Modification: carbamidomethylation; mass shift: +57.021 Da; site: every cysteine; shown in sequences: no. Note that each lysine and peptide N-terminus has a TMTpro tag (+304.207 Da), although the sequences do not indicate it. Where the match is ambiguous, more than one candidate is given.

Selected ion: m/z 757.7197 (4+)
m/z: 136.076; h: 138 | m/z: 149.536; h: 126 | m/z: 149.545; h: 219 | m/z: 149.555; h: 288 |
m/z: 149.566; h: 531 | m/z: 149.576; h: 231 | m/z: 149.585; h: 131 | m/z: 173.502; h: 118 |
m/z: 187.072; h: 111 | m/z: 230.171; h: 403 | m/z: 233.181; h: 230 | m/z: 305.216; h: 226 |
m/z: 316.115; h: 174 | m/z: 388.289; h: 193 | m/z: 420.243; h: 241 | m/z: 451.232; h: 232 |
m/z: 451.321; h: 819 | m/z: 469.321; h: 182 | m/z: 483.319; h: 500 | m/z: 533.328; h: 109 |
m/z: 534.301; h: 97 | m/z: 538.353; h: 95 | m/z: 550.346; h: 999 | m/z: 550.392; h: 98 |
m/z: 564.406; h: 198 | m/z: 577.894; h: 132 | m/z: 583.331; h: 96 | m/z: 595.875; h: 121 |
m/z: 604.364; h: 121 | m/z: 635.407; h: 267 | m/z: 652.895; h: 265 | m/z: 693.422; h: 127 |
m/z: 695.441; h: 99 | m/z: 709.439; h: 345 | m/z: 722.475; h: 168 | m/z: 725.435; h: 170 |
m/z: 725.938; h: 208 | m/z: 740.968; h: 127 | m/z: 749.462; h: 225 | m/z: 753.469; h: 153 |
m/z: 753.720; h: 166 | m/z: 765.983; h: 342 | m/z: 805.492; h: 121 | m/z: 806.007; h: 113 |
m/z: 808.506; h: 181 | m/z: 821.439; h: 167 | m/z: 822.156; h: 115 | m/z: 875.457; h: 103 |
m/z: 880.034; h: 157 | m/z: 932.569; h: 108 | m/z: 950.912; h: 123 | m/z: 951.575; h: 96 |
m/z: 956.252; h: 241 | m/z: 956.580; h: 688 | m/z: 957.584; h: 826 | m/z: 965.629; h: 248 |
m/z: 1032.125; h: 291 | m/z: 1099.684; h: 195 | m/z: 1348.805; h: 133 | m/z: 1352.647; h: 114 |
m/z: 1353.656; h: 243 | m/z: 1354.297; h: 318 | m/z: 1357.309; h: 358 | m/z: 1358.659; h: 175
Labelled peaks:
451.321,y1
564.406,y2
722.475,y4
577.894,y5++
635.407,y6++
749.462,y8++
806.007,y9++
1032.125,y13++
420.243,b1
533.328,b2
965.629,b3
483.319,b3++
595.875,b5++
652.895,b6++
709.439,b7++
765.983,b8++
880.034,b10++
822.156,b14+++
753.469,parent-NH3++++
305.216,intact tag
753.720,parent-NH3++++ 13C
Candidate: DLKPQNLLIDDKGTIK (secure, 99%)
Chemical formula: C112[13C]28H239N25[15N]8O38
Monoisotopic mass: 3026.8486 Da
Share of listed intensity explained: 35%
Precursor neutral mass: 3026.850 Da
Order not fixed by the main ion series: P4-Q5, I9-D10, G13-T14

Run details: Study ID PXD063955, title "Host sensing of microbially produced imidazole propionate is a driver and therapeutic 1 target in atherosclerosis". Organism(s): Mus musculus. Protease for the digest: trypsin. Which instrument and fragmentation? Orbitrap Fusion and HCD.